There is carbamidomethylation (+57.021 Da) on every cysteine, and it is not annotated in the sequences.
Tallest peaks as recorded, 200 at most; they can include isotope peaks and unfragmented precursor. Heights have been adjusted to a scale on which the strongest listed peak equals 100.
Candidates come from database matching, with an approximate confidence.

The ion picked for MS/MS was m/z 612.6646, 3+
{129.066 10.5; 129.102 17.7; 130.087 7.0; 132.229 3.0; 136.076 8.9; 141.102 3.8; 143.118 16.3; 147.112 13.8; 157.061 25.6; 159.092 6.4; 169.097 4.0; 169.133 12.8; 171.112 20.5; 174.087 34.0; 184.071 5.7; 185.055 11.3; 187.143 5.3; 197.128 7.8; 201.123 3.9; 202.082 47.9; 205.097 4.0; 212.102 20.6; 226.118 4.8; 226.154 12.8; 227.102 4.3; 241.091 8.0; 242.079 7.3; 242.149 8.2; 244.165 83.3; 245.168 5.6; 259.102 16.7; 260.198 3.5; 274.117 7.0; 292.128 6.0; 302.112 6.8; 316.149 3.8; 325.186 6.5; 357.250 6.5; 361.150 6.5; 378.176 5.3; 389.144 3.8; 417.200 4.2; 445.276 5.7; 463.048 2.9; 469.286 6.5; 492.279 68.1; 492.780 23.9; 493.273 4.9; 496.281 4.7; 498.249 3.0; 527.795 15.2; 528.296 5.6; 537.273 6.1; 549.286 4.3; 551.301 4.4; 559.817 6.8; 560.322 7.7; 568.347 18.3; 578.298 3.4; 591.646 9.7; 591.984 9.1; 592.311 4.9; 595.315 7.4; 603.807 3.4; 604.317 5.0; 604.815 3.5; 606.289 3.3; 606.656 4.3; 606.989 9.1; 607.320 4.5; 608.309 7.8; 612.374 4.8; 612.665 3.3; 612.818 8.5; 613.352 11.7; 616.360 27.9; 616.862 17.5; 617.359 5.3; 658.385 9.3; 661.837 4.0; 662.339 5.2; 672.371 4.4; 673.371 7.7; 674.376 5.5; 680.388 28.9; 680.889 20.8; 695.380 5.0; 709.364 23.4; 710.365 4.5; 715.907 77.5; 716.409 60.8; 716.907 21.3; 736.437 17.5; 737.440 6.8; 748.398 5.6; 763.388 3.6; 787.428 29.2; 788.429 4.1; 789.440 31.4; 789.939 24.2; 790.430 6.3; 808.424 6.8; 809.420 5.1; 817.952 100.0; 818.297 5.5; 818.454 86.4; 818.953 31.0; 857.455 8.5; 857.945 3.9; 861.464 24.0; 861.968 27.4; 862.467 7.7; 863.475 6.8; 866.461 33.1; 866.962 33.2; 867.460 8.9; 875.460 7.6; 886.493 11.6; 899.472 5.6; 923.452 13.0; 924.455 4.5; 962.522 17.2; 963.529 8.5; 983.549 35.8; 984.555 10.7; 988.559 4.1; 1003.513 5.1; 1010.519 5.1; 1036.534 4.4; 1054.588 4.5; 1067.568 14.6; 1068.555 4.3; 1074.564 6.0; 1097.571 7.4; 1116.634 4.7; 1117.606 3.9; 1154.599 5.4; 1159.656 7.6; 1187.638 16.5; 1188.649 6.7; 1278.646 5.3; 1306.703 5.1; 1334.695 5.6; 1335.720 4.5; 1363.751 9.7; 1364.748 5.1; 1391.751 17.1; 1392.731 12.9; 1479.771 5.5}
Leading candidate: NSGFAQLRPEPAPNLPK
Posterior probability: 0.99
Calculated mass: 1834.9690 Da
Precursor error: +1.6 ppm
Intensity explained: 55%
Bonds covered: 13 of 16
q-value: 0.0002
Measured neutral mass: 1834.972 Da
Explained peaks:
mz,ion
147.112,y1
244.165,y2
357.250,y3
568.347,y5
736.437,y7
962.522,y9
559.817,y10^2+
616.360,y11^2+
680.388,y12^2+
715.907,y13^2+
789.440,y14^2+
817.952,y15^2+
861.464,y16^2+
202.082,b2
259.102,b3
129.102,y1-H2O
130.087,y1-NH3
226.154,y2-H2O
551.301,y10-NH3^2+
184.071,b2-H2O
185.055,b2-NH3
241.091,b3-H2O
242.079,b3-NH3
389.144,b4-NH3
174.087,a2
606.656,prec-H2O^3+
606.989,prec-NH3^3+
612.665,prec^3+
141.102,int PA-CO
169.097,int PA
205.097,int GF
212.102,int PN
227.102,int PE
242.149,int QL
274.117,int SGF-H2O
292.128,int SGF
325.186,int PNL
469.286,int AQLR
493.273,int PAPNL
606.289,int PEPAPN
245.168,y2 isotope
560.322,y10^2+ isotope
607.320,prec-NH3^3+ isotope
616.862,y11^2+ isotope
617.359,y11^2+ 2nd isotope
680.889,y12^2+ isotope
716.409,y13^2+ isotope
716.907,y13^2+ 2nd isotope
737.440,y7 isotope
789.939,y14^2+ isotope
818.454,y15^2+ isotope
818.953,y15^2+ 2nd isotope
861.968,y16^2+ isotope
862.467,y16^2+ 2nd isotope
963.529,y9 isotope

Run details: Recorded for this sample: organism: Loripes orbiculatus with symbionts (Candidatus Thiodiazotropha taylori, Shewanella sp.); material: gill tissue; setting: intertidal seagrass sediment. Cleaved with trypsin. Run on Q Exactive HF, fragmented with HCD.